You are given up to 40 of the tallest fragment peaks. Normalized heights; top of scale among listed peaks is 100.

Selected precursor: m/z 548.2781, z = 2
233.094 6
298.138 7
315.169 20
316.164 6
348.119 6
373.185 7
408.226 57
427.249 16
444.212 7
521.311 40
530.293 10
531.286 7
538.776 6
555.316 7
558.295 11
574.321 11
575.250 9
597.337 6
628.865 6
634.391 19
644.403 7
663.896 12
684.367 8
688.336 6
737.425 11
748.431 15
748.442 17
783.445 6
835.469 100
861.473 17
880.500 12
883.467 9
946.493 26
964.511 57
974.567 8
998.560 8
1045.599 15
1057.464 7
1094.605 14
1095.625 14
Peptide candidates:
1. MESNIIFNK 99%
Chemical formula: C48H78N12O15S
Theoretical neutral mass: 1094.5430 Da
Mass error: -1.3 ppm
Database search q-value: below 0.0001
Residues the ladder does not order: F7-K9
Fragment ions:
233.094 → a2
315.169 → int. SNI
348.119 → b3
408.226 → y3
444.212 → int. ESNI
521.311 → y4
575.250 → b5
634.391 → y5
688.336 → b6
748.431 → y6
835.469 → y7
946.493 → y8-H2O
964.511 → y8

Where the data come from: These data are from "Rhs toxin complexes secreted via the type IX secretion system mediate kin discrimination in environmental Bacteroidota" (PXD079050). The biological source of the sample is Chryseobacterium nematophagum. Protease: trypsin. Which instrument? timsTOF HT.